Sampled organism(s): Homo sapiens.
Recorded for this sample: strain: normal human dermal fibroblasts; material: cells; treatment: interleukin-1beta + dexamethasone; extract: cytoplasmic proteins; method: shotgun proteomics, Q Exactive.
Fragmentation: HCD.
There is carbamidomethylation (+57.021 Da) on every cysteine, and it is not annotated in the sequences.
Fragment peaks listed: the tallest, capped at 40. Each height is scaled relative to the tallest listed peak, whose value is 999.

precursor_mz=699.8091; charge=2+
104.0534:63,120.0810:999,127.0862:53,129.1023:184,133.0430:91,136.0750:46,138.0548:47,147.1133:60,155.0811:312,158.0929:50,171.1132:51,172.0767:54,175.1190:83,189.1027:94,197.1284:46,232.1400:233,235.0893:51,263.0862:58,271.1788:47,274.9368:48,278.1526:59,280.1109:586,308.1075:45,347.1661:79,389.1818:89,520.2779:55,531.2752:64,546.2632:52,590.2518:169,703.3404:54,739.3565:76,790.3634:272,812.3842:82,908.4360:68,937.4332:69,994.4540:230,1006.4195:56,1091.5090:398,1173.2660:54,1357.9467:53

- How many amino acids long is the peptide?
  12 residues.

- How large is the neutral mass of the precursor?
  That works out to 1397.604 Da: (m/z − 1.00728) × 2.

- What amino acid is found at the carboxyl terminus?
  That is arginine (R).

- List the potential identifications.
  {"CFPGFSLQDDGR": 0.99}

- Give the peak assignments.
    120.0810 imm(F)
  127.0862 internal-PG-CO
  133.0430 a(1)
  155.0811 internal-PG
  158.0929 y(1)-NH3
  175.1190 y(1)
  232.1400 y(2)
  280.1109 a(2)
  308.1075 b(2)
  347.1661 y(3)
  389.1818 internal-PGFS
  546.2632 y(10)²⁺
  590.2518 y(5)
  703.3404 y(6)
  790.3634 y(7)
  937.4332 b(8)
  994.4540 y(9)
  1091.5090 y(10)

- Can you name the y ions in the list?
  y1, y2, y3, y5, y6, y7, y9 and y10.

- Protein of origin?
  Fibulin-2 (FBLN2, P98095), residues 631 to 642.

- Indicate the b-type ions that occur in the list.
  b2 and b8.

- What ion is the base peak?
  The peak at m/z 120.0810 is assigned to imm(F), which represents the immonium ion of phenylalanine.